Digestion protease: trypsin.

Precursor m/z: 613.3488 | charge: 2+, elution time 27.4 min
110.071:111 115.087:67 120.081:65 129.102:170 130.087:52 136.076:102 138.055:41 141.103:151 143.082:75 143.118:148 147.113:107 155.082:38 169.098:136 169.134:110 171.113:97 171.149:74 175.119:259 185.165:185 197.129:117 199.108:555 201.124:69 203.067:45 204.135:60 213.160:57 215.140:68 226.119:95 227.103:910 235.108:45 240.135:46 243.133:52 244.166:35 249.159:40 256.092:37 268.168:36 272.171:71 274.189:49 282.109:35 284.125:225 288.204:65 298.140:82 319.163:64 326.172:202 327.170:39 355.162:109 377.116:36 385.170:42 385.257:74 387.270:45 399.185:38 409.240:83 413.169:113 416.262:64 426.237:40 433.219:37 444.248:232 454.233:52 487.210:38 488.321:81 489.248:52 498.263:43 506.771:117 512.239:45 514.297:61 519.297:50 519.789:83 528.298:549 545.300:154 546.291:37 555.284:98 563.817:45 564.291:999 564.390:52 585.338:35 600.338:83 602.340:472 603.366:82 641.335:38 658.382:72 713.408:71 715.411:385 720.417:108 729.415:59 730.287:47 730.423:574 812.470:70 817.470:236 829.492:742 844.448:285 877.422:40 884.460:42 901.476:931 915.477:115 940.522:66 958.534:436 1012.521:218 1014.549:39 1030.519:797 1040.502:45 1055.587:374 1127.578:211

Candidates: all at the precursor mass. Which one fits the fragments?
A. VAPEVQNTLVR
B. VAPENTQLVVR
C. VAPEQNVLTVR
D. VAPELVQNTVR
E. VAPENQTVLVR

(A)
Per candidate, the matched b and y ions number 12 for A, 9 for B, 10 for C, 9 for D and 10 for E.

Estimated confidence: secure, 99%
Ions assigned: 143.118 a2, 171.113 b2, 175.119 y1, 268.168 b3, 274.189 y2, 298.140 internal APE, 326.172 internal PEV, 387.270 y3, 454.233 internal PEVQ, 488.321 y4, 519.297 y9-H2O++, 519.789 y9-NH3++, 528.298 y9++, 563.817 y10++, 585.338 y5-NH3, 730.423 y6, 812.470 y7-NH3, 829.492 y7, 940.522 y8-H2O, 958.534 y8, 1055.587 y9